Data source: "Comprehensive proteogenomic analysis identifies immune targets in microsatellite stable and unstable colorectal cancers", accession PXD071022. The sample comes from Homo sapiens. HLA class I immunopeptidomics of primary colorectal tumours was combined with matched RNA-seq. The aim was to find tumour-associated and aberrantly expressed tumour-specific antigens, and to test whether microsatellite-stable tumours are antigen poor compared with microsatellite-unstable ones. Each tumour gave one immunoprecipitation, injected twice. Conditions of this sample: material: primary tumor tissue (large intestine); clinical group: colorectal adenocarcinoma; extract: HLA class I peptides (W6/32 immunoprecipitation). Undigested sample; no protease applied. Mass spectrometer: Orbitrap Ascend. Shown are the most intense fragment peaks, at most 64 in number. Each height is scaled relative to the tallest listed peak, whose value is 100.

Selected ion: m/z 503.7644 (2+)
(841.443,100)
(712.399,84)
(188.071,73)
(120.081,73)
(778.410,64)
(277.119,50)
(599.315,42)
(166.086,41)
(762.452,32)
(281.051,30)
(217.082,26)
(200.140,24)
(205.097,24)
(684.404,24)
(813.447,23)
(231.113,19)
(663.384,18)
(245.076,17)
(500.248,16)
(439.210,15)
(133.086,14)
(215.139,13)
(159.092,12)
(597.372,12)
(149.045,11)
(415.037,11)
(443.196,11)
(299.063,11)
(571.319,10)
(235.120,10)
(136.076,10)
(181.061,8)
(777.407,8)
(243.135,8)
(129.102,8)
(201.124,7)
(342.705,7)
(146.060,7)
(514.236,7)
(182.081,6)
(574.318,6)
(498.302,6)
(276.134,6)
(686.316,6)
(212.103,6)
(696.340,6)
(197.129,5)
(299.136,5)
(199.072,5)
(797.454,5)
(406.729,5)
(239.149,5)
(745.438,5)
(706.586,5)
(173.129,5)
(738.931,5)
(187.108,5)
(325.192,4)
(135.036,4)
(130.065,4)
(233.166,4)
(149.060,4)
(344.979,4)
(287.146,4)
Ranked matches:
1) DEVRVIEF, 99%
Mods: none | Mass error: +1.1 ppm | Share of listed intensity explained: 53% | Protein: Ermin (ERMN, Q8TAM6) | Residues: 199-206 | Organism: Homo sapiens | Neutral mass: 1005.514 Da | Order not fixed by the main ion series: D1-E2
Interpreted peaks: 120.081: Imm-F, 166.086: y1, 215.139: internal IE-CO, 217.082: a2, 243.135: internal IE, 245.076: b2, 277.119: y2-H2O, 498.302: internal RVIE, 500.248: b4, 571.319: a5, 599.315: b5, 663.384: y5, 684.404: a6, 712.399: b6, 762.452: y6, 813.447: a7, 841.443: b7